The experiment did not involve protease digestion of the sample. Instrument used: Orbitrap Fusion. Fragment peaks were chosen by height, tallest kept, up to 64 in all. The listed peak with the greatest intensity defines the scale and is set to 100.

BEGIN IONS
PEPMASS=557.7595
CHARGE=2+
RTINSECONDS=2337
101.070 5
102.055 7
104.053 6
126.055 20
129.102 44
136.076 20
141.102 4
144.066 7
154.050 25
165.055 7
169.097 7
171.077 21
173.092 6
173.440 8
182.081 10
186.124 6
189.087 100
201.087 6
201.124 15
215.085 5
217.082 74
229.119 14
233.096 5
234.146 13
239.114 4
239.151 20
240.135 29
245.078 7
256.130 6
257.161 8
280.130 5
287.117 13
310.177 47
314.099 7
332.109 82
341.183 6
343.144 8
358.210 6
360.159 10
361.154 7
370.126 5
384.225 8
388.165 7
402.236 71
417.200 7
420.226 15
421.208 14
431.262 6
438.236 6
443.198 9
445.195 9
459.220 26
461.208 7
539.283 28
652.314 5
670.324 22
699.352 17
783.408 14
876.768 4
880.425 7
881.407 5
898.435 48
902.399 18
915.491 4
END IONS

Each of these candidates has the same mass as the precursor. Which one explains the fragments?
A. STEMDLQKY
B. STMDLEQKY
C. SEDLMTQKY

Candidate C. b and y ions matched: 4 for A, 4 for B and 10 for C.

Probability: 99%
Explained peaks:
  182.081 y1
  310.177 y2
  438.236 y3
  539.283 y4
  670.324 y5
  783.408 y6
  898.435 y7
  217.082 b2
  332.109 b3
  445.195 b4
  420.226 y3-H2O
  421.208 y3-NH3
  652.314 y5-H2O
  880.425 y7-H2O
  881.407 y7-NH3
  314.099 b3-H2O
  189.087 a2
  417.200 a4
  201.124 int DL-CO
  215.085 int MT-H2O
  229.119 int DL
  233.096 int MT
  245.078 int ED
  257.161 int QK
  343.144 int MTQ-H2O
  358.210 int TQK
  360.159 int DLM
  361.154 int MTQ
  461.208 int DLMT
  101.070 imm(Q)
  102.055 imm(E)
  104.053 imm(M)
  136.076 imm(Y)